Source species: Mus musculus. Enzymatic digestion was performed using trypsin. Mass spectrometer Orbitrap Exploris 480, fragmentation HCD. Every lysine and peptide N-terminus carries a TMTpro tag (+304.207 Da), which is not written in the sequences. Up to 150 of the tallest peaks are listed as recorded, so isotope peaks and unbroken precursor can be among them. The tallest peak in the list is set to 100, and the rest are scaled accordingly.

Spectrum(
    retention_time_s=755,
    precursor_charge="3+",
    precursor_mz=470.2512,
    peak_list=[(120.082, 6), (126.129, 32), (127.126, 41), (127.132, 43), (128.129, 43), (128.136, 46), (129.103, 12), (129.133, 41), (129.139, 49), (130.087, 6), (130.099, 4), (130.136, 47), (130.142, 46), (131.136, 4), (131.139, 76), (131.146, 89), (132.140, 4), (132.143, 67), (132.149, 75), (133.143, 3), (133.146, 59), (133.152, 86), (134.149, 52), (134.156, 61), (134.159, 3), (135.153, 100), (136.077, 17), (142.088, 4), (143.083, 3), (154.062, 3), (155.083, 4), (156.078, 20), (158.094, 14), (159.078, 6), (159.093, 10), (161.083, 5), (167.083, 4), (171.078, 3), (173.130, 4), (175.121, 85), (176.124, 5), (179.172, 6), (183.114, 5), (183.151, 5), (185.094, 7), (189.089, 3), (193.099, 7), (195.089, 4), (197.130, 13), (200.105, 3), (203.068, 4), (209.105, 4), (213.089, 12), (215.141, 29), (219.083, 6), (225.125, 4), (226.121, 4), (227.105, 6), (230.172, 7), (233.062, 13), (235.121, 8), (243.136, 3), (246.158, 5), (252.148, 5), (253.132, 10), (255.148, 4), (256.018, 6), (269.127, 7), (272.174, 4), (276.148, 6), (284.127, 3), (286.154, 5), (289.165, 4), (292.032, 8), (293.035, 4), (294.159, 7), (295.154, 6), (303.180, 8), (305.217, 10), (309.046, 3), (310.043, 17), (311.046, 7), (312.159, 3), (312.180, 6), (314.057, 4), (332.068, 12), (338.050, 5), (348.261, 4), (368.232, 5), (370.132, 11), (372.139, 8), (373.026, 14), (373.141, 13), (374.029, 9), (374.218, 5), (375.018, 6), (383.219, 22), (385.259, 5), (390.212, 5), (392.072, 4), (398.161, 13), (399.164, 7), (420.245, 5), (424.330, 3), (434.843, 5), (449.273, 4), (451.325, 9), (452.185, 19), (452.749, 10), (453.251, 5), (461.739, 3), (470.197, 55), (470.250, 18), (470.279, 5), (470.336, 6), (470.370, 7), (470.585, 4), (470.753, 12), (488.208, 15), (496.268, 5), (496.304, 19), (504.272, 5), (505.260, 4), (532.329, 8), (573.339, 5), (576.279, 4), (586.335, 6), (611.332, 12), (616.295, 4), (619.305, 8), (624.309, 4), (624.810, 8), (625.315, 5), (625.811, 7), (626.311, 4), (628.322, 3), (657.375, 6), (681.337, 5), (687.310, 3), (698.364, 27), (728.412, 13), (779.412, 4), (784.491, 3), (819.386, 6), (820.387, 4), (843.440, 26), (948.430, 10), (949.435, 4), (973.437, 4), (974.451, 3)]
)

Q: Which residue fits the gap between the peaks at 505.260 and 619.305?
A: The interval measures 114.045 and matches asparagine (N), residue mass 114.043.

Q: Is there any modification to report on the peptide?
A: None to report.

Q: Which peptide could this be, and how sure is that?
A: REAENMAQR
Confidence in the match: 99%

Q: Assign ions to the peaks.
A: reporter ion 126.129 | reporter ion 127.126 | reporter ion 127.132 | reporter ion 128.129 | reporter ion 128.136 | reporter ion 129.133 | reporter ion 129.139 | reporter ion 130.136 | reporter ion 130.142 | reporter ion 131.136 | reporter ion 131.139 | reporter ion 131.146 | reporter ion 132.140 | reporter ion 132.143 | reporter ion 132.149 | reporter ion 133.143 | reporter ion 133.146 | reporter ion 133.152 | reporter ion 134.149 | reporter ion 134.156 | reporter ion 134.159 | reporter ion 135.153 | y1-NH3 158.094 | y1 175.121 | y1 isotope 176.124 | y4++ 253.132 | y2-NH3 286.154 | y2 303.180 | whole tag 305.217 | y3 374.218 | b5++ 452.749 | b5++ isotope 453.251 | precursor+++ 470.250 | y4 505.260 | b2-NH3 573.339 | y5 619.305 | y7 819.386 | y7 isotope 820.387 | y8 948.430 | y8 isotope 949.435

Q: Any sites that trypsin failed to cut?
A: Total missed: 1 (after R1).

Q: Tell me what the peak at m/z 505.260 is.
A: m/z 505.260 corresponds to y4, i.e. the last 4 residues (MAQR), charge 1+.

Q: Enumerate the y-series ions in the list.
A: y1, y2, y3, y4, y5, y7 and y8.